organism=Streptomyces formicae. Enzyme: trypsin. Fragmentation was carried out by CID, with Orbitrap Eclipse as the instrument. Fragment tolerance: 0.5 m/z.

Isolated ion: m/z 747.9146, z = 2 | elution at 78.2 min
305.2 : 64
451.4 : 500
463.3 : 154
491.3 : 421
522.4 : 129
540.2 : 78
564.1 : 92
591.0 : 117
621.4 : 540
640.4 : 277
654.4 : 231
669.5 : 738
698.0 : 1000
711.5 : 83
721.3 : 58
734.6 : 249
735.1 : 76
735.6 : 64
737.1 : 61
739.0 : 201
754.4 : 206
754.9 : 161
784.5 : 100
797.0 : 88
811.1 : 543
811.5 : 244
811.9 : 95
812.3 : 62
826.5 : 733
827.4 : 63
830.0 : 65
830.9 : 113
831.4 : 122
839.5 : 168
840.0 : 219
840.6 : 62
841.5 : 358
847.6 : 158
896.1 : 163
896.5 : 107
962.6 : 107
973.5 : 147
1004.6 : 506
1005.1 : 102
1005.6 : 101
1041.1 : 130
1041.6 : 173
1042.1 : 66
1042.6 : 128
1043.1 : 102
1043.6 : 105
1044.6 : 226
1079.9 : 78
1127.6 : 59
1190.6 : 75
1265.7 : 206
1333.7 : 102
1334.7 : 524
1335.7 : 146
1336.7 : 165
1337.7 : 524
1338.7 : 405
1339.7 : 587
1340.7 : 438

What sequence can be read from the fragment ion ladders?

Neutral precursor mass: 1493.815 Da, from m/z 747.9146 at charge 2+.

y ladder as read from the C-terminus, with water plus a proton (19.018) as the base:
y1 451.4: +432.4 = K(+304.21)
y2 522.4: +71.0 = A
y3 669.5: +147.1 = F
y4 784.5: +115.0 = D
y5 841.5: +57.0 = G
y6 1004.6: +163.1 = Y
From the last y ion to the intact peptide (MH+): 490.2 = W with the terminal +304.21

b-ion series, N-terminus onward, starting at 1.007 (a proton):
b1 491.3: +490.3 = W with the terminal +304.21
b2 654.4: +163.1 = Y
b3 711.5: +57.1 = G
b4 826.5: +115.0 = D
b5 973.5: +147.0 = F
b6 1044.6: +71.1 = A
Mass difference, last b ion to MH+ minus H2O: 432.2 = K(+304.21)

The peptide (tmtpro)-WYGDFAK(tmtpro) is the match, with a theoretical mass of 1493.816 Da.

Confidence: high, 99%
Peak labels: 451.4: y1 +K(tmtpro) | 522.4: y2 +A | 669.5: y3 +F | 784.5: y4 +D | 841.5: y5 +G | 1004.6: y6 +Y | 491.3: b1 +(tmtpro)-W | 654.4: b2 +Y | 711.5: b3 +G | 826.5: b4 +D | 973.5: b5 +F | 1044.6: b6 +A | 463.3: a1 | 739.0: precursor-H2O²⁺ | 827.4: b4 M+1